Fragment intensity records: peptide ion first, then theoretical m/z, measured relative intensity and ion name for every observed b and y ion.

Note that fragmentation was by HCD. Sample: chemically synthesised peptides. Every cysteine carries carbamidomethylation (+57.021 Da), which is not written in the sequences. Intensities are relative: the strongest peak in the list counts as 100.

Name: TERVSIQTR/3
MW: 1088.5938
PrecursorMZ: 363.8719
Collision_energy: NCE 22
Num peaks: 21
175.119 4 y1
194.103 4 b3++
202.616 5 y3++
231.098 4 b2
243.637 2 b4++
259.158 5 y4++
276.167 32 y2
287.153 14 b5++
302.674 1 y5++
343.695 4 b6++
387.199 24 b3
404.225 100 y3
407.725 2 b7++
430.259 32 y7++
486.267 19 b4
494.780 59 y8++
517.309 16 y4
573.299 61 b5
604.341 9 y5
686.383 15 b6
703.410 2 y6

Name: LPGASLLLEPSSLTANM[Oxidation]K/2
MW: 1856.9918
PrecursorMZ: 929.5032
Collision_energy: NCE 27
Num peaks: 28
147.113 2 y1
211.144 4 b2
268.166 5 b3
294.148 7 y2
339.203 12 b4
408.191 8 y3
426.235 22 b5
479.228 10 y4
539.319 43 b6
580.276 13 y5
652.403 51 b7
693.360 3 y6
765.487 27 b8
780.392 4 y7
867.424 2 y8
872.961 27 y17++
894.529 50 b9
964.477 100 y9
1093.519 44 y10
1165.646 2 b12
1206.604 39 y11
1278.730 2 b13
1319.688 22 y12
1379.778 2 b14
1432.772 8 y13
1450.815 2 b15
1519.804 8 y14
1647.862 4 y16

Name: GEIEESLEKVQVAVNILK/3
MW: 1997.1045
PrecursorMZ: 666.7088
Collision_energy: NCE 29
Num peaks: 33
147.113 8 y1
187.071 38 b2
260.197 9 y2
300.155 24 b3
373.281 3 y3
378.753 1 y7++
429.198 9 b4
442.782 2 y8++
487.324 10 y4
492.316 1 y9++
508.251 2 b9++
556.364 15 y10++
558.241 5 b5
586.392 12 y5
620.885 18 y11++
645.273 2 b6
657.429 29 y6
671.348 2 b12++
677.427 16 y12++
720.943 66 y13++
756.498 30 y7
758.357 2 b7
785.464 90 y14++
849.985 100 y15++
884.556 23 y8
887.399 6 b8
906.527 35 y16++
983.625 15 y9
1015.494 3 b9
1111.720 6 y10
1114.563 7 b10
1240.762 2 y11
1242.621 3 b11

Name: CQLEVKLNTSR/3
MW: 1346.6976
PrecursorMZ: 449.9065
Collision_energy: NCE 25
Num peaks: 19
175.119 5 y1
262.151 2 y2
289.096 27 b2
295.666 2 y5++
359.714 16 y6++
363.199 7 y3
402.181 6 b3
409.248 42 y7++
436.239 1 b7++
473.769 22 y8++
477.242 24 y4
530.311 100 y9++
531.223 9 b4
590.326 29 y5
594.341 9 y10++
630.292 4 b5
718.421 9 y6
817.489 4 y7
946.532 1 y8

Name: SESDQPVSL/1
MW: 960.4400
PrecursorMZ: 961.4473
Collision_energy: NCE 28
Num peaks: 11
217.082 9 b2
219.134 8 y2
304.114 5 b3
318.202 2 y3
415.255 100 y4
419.141 10 b4
543.314 5 y5
547.199 24 b5
644.252 8 b6
743.321 16 b7
830.353 8 b8